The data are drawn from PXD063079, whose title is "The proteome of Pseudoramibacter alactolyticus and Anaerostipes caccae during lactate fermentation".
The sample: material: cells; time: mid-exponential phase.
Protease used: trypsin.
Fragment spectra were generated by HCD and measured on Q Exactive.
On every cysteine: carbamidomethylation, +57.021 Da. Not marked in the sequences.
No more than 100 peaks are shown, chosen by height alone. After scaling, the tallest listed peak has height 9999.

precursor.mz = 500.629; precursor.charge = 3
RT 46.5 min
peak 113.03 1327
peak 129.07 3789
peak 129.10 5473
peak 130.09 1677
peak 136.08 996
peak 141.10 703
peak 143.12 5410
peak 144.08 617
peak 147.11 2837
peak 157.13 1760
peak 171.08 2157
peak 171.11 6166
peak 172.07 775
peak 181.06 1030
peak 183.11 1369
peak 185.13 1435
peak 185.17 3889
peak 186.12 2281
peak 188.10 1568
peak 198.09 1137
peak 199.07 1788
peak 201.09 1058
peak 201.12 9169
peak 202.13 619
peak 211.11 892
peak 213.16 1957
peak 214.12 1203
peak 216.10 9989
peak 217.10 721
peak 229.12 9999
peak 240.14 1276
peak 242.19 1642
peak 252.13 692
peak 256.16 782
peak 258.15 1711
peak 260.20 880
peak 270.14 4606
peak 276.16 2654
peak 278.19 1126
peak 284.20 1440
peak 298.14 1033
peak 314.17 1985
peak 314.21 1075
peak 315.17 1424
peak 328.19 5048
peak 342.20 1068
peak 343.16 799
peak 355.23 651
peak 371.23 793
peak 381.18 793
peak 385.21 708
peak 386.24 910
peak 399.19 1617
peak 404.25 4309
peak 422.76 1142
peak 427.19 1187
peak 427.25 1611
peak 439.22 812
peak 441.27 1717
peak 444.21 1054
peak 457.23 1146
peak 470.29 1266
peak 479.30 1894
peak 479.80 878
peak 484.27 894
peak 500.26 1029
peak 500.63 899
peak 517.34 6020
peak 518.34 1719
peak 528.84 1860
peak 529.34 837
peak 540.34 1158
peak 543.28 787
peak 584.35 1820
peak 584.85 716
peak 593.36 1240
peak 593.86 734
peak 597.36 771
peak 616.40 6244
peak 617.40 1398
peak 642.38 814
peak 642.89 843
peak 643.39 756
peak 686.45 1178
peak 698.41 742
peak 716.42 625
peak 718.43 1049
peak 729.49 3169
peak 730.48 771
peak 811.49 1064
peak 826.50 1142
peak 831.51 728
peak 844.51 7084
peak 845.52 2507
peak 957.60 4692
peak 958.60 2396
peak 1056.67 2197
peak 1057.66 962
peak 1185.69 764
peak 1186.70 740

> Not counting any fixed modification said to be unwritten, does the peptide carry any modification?
None to report.

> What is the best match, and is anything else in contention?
{"TNVEVLDIVLKEK": 0.99}

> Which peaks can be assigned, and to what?
y1-H2O at 129.10, y1-NH3 at 130.09, y1 at 147.11, a2 at 188.10, b2-H2O at 198.09, b2-NH3 at 199.07, b2 at 216.10, b2 M+1 at 217.10, y2-H2O at 258.15, y2 at 276.16, b3-NH3 at 298.14, b3 at 315.17, int VEV at 328.19, int EVL at 342.20, int NVE at 343.16, int LKE at 371.23, y3-H2O at 386.24, y3 at 404.25, y7^2 at 422.76, b4-NH3 at 427.19, int VEVL at 441.27, b4 at 444.21, int EVLD at 457.23, y8-H2O^2 at 470.29, y8^2 at 479.30, y8^2 M+1 at 479.80, prec^3 at 500.63, y4 at 517.34, y4 M+1 at 518.34, y9^2 at 528.84, y9^2 M+1 at 529.34, b5 at 543.28, y10-H2O^2 at 584.35, y10-H2O^2 M+1 at 584.85, y10^2 at 593.36, y10^2 M+1 at 593.86, y5 at 616.40, y5 M+1 at 617.40, y11^2 at 642.89, y11^2 M+1 at 643.39, y6 at 729.49, y7-H2O at 826.50, y7 at 844.51, y7 M+1 at 845.52, y8 at 957.60, y8 M+1 at 958.60, y9 at 1056.67

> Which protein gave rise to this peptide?
Electron transfer flavoprotein FAD-binding domain protein (etfA, B0MCR0, Anaerostipes caccae), residues 257 to 269.